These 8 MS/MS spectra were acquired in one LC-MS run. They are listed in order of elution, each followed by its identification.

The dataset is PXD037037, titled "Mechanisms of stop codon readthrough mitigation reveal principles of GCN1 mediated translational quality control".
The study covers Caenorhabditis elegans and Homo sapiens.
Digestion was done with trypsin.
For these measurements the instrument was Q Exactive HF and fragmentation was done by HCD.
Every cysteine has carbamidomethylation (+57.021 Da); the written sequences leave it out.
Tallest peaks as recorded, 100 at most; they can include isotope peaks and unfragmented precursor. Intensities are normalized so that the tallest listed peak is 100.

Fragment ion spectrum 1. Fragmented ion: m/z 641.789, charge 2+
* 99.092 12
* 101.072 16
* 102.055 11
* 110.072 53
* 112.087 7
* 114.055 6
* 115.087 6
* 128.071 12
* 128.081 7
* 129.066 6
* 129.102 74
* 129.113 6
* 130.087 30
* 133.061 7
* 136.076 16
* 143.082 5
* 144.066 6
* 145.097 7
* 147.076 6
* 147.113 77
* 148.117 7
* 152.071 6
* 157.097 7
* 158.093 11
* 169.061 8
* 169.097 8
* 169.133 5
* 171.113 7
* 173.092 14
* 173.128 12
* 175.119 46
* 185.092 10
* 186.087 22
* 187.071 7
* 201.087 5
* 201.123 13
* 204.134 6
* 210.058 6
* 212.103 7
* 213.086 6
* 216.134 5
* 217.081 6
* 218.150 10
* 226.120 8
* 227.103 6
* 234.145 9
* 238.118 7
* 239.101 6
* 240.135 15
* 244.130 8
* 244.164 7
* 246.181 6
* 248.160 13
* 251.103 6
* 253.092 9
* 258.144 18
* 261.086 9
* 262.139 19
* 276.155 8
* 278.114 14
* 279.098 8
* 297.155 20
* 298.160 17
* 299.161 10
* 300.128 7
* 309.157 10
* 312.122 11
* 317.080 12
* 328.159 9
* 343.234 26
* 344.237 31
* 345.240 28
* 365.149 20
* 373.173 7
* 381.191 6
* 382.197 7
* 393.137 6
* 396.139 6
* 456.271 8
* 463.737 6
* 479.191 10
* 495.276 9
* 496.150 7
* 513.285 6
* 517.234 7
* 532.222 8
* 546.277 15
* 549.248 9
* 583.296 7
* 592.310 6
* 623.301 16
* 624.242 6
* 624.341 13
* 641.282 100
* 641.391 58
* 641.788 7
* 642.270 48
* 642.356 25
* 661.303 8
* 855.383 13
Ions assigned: 175.119 [y1] | 546.277 [y4] | 661.303 [y5] | 855.383 [y7] | 549.248 [y9(2+)] | 186.087 [b2] | 300.128 [b3] | 169.061 [b2-17] | 158.093 [a2] | 641.788 [precursor(2+)] | 101.072 [Imm-Q] | 110.072 [Imm-H] | 112.087 [Imm-R-17] | 129.113 [Imm-R]
Candidate: GQNQGHDHSFR
Match confidence: 99%
Competing matches: none in contention
Mods: none
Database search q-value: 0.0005
Observed mass: 1281.563 Da
Order taken from the database: G1-Q2, G5-H6, H8-F10

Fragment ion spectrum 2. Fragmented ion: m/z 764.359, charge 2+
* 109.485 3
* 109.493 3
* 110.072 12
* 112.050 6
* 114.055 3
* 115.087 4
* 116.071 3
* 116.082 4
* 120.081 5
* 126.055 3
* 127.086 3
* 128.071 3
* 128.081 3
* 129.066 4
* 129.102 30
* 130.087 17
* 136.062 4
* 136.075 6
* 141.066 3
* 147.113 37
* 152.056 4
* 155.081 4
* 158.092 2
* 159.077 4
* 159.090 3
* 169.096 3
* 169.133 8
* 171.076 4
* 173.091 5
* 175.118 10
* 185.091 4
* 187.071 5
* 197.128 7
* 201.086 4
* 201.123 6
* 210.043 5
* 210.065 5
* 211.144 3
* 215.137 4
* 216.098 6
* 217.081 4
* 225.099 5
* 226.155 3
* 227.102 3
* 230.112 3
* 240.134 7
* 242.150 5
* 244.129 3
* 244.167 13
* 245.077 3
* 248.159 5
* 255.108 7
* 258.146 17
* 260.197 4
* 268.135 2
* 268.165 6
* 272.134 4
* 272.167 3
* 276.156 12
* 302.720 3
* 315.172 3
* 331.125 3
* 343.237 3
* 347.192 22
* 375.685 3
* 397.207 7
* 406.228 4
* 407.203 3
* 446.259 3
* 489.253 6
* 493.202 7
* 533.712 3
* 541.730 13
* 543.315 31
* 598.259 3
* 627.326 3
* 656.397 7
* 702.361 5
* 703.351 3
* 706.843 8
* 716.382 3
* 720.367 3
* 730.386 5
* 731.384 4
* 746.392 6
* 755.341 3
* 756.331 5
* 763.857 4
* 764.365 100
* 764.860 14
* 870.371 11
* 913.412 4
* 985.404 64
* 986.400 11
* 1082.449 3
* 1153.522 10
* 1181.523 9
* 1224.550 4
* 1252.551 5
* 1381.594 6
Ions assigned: 147.113 [y1] | 276.156 [y2] | 347.192 [y3] | 446.259 [y4] | 543.315 [y5] | 706.843 [y12(2+)] | 272.134 [b2] | 598.259 [b4] | 756.331 [b6] | 870.371 [b7] | 985.404 [b8] | 493.202 [b8(2+)] | 1082.449 [b9] | 541.730 [b9(2+)] | 1181.523 [b10] | 1252.551 [b11] | 1381.594 [b12] | 129.102 [y1-18] | 130.087 [y1-17] | 258.146 [y2-18] | 913.412 [y9-17] | 255.108 [b2-17] | 407.203 [a3] | 1153.522 [a10] | 755.341 [precursor-18(2+)] | 141.066 [GT-18 internal] | 159.077 [GT internal] | 169.133 [PV-28 internal] | 173.091 [AE-28 internal] | 197.128 [PV internal] | 201.086 [AE internal] | 216.098 [TN internal] | 268.165 [PVA internal] | 331.125 [TND internal] | 397.207 [PVAE internal] | 136.075 [Imm-Y] | 986.400 [b8 isotope]
Candidate: DRYYGTNDPVAEK
Match confidence: 99%
Competing matches: none in contention
Mods: none
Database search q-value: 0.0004
Observed mass: 1526.703 Da
Order taken from the database: G5-T6

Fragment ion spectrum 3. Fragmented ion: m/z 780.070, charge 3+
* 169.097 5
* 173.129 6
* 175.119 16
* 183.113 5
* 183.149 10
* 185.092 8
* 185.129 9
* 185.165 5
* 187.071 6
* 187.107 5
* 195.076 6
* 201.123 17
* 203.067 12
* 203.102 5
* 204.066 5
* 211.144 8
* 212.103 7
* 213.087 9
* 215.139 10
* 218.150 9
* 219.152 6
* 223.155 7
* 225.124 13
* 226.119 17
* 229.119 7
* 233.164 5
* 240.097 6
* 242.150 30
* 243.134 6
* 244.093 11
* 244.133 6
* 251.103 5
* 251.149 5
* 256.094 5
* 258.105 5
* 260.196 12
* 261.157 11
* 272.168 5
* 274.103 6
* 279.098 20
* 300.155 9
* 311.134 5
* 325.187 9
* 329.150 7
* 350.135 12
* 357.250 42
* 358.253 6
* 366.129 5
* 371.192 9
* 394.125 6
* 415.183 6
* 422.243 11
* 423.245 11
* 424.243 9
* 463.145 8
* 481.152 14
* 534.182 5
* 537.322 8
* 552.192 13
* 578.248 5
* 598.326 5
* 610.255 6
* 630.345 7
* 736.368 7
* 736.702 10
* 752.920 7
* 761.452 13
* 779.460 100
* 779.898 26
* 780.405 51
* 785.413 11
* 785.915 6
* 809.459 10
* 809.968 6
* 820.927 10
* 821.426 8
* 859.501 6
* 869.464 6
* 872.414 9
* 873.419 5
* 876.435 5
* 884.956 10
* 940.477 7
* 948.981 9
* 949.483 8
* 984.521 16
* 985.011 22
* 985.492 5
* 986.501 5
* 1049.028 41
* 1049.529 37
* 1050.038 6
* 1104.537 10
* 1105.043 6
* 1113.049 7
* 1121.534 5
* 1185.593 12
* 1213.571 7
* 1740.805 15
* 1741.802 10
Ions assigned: 260.196 [y2] | 357.250 [y3] | 630.345 [y6] | 785.413 [y14(2+)] | 820.927 [y15(2+)] | 884.956 [y16(2+)] | 948.981 [y17(2+)] | 1049.028 [y19(2+)] | 1113.049 [y20(2+)] | 242.150 [b2] | 371.192 [b3] | 876.435 [y16-17(2+)] | 940.477 [y17-17(2+)] | 1104.537 [y20-17(2+)] | 225.124 [b2-17] | 256.094 [TGD-18 internal] | 274.103 [TGD internal] | 358.253 [y3 isotope] | 785.915 [y14(2+) isotope] | 821.426 [y15(2+) isotope] | 949.483 [y17(2+) isotope] | 1049.529 [y19(2+) isotope] | 1050.038 [y19(2+) 2nd isotope] | 1105.043 [y20-17(2+) isotope]
Candidate: IQEAQQAPLRESEEVTGDPIK
Match confidence: 99%
Competing matches: none in contention
Mods: none
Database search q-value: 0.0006
Observed mass: 2337.188 Da
Order taken from the database: P8-V15, T16-D18, I20-K21

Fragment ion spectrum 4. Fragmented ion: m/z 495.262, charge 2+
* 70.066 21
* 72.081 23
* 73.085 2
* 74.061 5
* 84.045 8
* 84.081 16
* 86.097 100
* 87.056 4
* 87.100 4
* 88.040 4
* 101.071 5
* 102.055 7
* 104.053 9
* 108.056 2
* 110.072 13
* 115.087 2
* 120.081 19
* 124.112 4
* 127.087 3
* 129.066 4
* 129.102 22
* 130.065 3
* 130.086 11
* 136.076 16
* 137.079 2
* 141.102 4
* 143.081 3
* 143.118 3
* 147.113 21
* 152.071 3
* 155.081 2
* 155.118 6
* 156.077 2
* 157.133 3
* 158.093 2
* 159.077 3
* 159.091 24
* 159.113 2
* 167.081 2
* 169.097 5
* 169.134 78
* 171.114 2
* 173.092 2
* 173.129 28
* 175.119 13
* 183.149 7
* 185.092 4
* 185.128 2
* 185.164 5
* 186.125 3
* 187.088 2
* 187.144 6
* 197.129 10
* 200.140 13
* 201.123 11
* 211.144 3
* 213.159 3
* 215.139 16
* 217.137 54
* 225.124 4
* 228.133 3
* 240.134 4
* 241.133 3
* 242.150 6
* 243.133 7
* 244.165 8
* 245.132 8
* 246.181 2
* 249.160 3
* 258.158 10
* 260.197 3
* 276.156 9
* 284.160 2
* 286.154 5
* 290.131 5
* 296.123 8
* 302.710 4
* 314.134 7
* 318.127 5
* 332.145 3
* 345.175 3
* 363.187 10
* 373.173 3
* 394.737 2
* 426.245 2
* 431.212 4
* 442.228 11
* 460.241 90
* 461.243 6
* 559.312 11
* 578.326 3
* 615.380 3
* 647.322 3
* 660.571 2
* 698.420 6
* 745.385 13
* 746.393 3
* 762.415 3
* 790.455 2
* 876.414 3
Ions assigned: 147.113 [y1] | 276.156 [y2] | 363.187 [y3] | 460.241 [y4] | 559.312 [y5] | 745.385 [y6] | 245.132 [b2] | 431.212 [b3] | 129.102 [y1-18] | 130.086 [y1-17] | 345.175 [y3-18] | 442.228 [y4-18] | 217.137 [a2] | 167.081 [PS-18 internal] | 169.134 [VP-28 internal] | 185.092 [PS internal] | 197.129 [VP internal] | 258.158 [WV-28 internal] | 284.160 [VPS internal] | 286.154 [WV internal] | 290.131 [MW-28 internal] | 296.123 [PSE-18 internal] | 314.134 [PSE internal] | 318.127 [MW internal] | 70.066 [Imm-P] | 72.081 [Imm-V] | 84.045 [Imm-E-18] | 84.081 [Imm-K-17] | 86.097 [Imm-L/I] | 102.055 [Imm-E] | 104.053 [Imm-M] | 159.091 [Imm-W] | 73.085 [Imm-V isotope] | 87.100 [Imm-L/I isotope] | 461.243 [y4 isotope] | 746.393 [y6 isotope]
Candidate: LMWVPSEK
Match confidence: 99%
Competing matches: none in contention
Mods: none
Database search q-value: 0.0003
Observed mass: 988.509 Da
Order taken from the database: L1-M2

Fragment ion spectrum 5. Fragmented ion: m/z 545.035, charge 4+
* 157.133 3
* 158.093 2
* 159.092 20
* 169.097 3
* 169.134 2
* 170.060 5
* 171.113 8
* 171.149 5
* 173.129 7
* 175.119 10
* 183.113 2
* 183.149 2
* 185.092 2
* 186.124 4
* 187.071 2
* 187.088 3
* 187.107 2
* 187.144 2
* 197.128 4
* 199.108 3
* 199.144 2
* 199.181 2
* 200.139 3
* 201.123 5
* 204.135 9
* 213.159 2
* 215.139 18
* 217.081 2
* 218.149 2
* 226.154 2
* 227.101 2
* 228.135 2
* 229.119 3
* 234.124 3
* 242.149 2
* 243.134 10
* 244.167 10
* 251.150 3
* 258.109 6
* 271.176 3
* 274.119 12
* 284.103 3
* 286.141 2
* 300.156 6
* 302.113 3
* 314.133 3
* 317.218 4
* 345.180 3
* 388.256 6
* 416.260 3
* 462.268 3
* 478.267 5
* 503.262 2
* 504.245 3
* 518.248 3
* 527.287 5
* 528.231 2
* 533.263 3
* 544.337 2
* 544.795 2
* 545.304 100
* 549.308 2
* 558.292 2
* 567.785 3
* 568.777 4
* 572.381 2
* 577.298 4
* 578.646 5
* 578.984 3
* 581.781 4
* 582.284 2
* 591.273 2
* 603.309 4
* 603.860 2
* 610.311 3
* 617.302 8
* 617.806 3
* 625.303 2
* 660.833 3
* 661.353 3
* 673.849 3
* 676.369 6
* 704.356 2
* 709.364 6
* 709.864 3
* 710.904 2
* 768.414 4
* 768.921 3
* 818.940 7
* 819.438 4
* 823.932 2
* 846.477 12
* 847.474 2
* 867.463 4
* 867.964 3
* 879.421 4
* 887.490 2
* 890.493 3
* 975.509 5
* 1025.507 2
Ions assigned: 204.135 [y2] | 317.218 [y3] | 388.256 [y4] | 572.381 [y6] | 603.860 [y11(2+)] | 710.904 [y13(2+)] | 768.414 [y14(2+)] | 818.940 [y15(2+)] | 867.463 [y16(2+)] | 578.646 [y16(3+)] | 258.109 [b3] | 186.124 [y2-18] | 187.107 [y2-17] | 159.092 [Imm-W] | 578.984 [y16(3+) isotope] | 768.921 [y14(2+) isotope] | 819.438 [y15(2+) isotope] | 867.964 [y16(2+) isotope]
Candidate: AADWPTDVDNRINHAIAIGK
Match confidence: 99%
Competing matches: none in contention
Mods: none
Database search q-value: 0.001
Observed mass: 2176.111 Da
Order taken from the database: A1-D3, V8-D9, N10-H14, A15-I16, G19-K20

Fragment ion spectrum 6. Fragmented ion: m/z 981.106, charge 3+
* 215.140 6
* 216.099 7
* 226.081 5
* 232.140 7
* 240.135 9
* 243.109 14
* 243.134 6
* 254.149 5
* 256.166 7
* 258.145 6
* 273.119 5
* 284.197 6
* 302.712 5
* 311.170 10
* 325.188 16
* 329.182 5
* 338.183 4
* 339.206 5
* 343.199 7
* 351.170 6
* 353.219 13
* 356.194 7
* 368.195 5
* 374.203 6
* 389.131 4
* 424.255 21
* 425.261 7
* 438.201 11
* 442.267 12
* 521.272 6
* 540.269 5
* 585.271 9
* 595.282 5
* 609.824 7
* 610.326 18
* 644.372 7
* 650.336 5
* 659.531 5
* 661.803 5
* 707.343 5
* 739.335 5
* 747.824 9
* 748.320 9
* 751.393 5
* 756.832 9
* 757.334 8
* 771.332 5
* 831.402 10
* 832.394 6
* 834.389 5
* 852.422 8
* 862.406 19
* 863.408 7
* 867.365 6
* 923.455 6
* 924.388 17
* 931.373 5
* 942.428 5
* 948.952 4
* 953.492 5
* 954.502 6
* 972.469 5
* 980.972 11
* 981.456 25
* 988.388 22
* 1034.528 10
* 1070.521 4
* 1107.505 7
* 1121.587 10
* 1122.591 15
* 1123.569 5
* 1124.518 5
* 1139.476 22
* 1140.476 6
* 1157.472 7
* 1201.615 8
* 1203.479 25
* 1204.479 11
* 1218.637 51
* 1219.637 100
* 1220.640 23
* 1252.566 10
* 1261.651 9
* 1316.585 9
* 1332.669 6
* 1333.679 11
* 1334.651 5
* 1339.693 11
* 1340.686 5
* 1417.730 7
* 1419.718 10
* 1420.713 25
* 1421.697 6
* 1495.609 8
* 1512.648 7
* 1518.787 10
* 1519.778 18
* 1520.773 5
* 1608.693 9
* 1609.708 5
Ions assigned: 351.170 [y3] | 438.201 [y4] | 585.271 [y5] | 771.332 [y7] | 931.373 [y8] | 988.388 [y9] | 1203.479 [y11] | 243.109 [b2] | 356.194 [b3] | 1124.518 [b9] | 1512.648 [b13] | 756.832 [b13(2+)] | 1252.566 [b22(2+)] | 374.203 [y4-64] | 521.272 [y5-64] | 867.365 [y8-64] | 924.388 [y9-64] | 1139.476 [y11-64] | 226.081 [b2-17] | 338.183 [b3-18] | 834.389 [b7-17] | 1107.505 [b9-17] | 661.803 [b11-18(2+)] | 1495.609 [b13-17] | 747.824 [b13-18(2+)] | 1608.693 [b14-17] | 273.119 [SQG internal] | 284.197 [GLI internal] | 311.170 [ISQ-18 internal] | 325.188 [NLP internal] | 329.182 [ISQ internal] | 389.131 [TDDG internal] | 748.320 [b13-18(2+) isotope] | 757.334 [b13(2+) isotope] | 1140.476 [y11-64 isotope] | 1204.479 [y11 isotope] | 1609.708 [b14-17 isotope]
Candidate: QNLPFHNCITDDGLISQGCGEFSGM(ox)K
Match confidence: 90%
Competing matches: none in contention
Mods: oxidation on M25
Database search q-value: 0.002
Observed mass: 2940.296 Da
Order taken from the database: Q1-N2, P4-I9, T10-G13, S16-Q17, G20-E21, G24-K26
Probable second peptide in the scan: ALASVVSNPPATTTFDQLK (2+), giving 256.166 [b3] | 343.199 [b4] | 442.267 [b5] | 953.492 [y8] | 1121.587 [y10] | 1218.637 [y11] | 1419.718 [y13] | 1518.787 [y14]

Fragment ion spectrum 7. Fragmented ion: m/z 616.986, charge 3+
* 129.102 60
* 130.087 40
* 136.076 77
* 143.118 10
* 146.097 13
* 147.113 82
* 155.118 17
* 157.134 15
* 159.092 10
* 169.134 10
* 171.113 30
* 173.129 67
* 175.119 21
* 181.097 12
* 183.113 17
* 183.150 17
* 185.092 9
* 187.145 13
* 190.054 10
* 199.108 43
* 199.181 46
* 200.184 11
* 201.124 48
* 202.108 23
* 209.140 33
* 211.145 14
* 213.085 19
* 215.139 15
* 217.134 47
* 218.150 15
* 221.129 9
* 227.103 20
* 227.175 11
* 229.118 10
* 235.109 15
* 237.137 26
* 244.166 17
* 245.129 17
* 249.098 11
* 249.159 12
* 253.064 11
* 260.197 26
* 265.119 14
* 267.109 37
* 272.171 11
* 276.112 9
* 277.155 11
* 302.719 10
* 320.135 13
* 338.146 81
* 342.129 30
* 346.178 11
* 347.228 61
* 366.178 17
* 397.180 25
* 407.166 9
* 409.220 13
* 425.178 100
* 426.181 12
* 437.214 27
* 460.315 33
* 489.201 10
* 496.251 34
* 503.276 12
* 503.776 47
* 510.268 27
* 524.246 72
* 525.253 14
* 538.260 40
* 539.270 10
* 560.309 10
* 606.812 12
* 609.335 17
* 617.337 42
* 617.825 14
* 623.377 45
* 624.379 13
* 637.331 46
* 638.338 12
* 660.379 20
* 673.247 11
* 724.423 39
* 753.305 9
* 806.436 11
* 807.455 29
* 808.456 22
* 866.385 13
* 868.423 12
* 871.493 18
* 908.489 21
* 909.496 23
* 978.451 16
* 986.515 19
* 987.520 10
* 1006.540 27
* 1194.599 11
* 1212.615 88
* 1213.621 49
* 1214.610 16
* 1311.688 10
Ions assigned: 147.113 [y1] | 260.197 [y2] | 347.228 [y3] | 460.315 [y4] | 623.377 [y5] | 724.423 [y6] | 871.493 [y7] | 986.515 [y8] | 1212.615 [y10] | 606.812 [y10(2+)] | 1311.688 [y11] | 868.423 [y15(2+)] | 201.124 [b2] | 538.260 [b5] | 637.331 [b6] | 978.451 [b9] | 129.102 [y1-18] | 130.087 [y1-17] | 1194.599 [y10-18] | 183.113 [b2-18] | 173.129 [a2] | 244.166 [a3] | 510.268 [a5] | 609.335 [a6] | 320.135 [AEH-18 internal] | 338.146 [AEH internal] | 342.129 [PED internal] | 366.178 [EHV internal] | 425.178 [SAEH internal] | 437.214 [AEHV internal] | 489.201 [PEDF internal] | 753.305 [PEDFTY internal] | 136.076 [Imm-Y] | 426.181 [SAEH internal isotope] | 624.379 [y5 isotope] | 638.338 [b6 isotope] | 987.520 [y8 isotope] | 1213.621 [y10 isotope]
Candidate: LSAEHVPEDFTYLSLK
Match confidence: 99%
Competing matches: none in contention
Mods: none
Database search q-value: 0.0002
Observed mass: 1847.936 Da
Order taken from the database: A3-H5, P7-E8

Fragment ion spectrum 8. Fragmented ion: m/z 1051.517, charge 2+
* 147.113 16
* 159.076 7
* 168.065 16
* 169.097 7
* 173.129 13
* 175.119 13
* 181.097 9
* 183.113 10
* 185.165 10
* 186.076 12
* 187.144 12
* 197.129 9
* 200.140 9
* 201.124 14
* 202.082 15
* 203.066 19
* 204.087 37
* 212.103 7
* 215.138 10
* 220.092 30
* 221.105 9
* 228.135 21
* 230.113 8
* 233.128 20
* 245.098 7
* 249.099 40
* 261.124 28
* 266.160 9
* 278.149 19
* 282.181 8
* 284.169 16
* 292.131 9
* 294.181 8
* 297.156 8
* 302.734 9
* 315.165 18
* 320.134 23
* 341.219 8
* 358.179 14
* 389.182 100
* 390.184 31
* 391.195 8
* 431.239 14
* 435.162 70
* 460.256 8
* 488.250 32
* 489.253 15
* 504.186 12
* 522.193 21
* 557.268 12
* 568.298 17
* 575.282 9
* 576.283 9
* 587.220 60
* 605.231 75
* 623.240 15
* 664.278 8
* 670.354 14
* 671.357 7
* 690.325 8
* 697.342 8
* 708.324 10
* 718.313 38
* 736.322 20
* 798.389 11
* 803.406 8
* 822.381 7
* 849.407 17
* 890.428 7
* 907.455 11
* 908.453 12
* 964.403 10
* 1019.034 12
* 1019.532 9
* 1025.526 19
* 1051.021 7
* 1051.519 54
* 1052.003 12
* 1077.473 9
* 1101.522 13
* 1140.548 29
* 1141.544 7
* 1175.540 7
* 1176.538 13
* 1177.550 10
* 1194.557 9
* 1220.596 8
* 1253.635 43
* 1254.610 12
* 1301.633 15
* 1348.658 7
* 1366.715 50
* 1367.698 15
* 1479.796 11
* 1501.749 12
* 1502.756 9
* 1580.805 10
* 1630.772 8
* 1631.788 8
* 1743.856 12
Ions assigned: 147.113 [y1] | 284.169 [y2] | 431.239 [y3] | 568.298 [y4] | 697.342 [y5] | 798.389 [y6] | 1025.526 [y8] | 1140.548 [y9] | 1253.635 [y10] | 1366.715 [y11] | 1479.796 [y12] | 249.099 [b2] | 320.134 [b3] | 435.162 [b4] | 522.193 [b5] | 623.240 [b6] | 736.322 [b7] | 849.407 [b8] | 266.160 [y2-18] | 504.186 [b5-18] | 605.231 [b6-18] | 718.313 [b7-18] | 221.105 [a2] | 1051.519 [precursor(2+)] | 1141.544 [y9 isotope]
Candidate: (pyro)-QHADSTIIIDNLTEHFHK
Match confidence: 99%
Competing matches: none in contention
Mods: cyclisation to pyroglutamate on the N-terminus
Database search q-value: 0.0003
Observed mass: 2101.019 Da
Order taken from the database: Q1-H2, N11-L12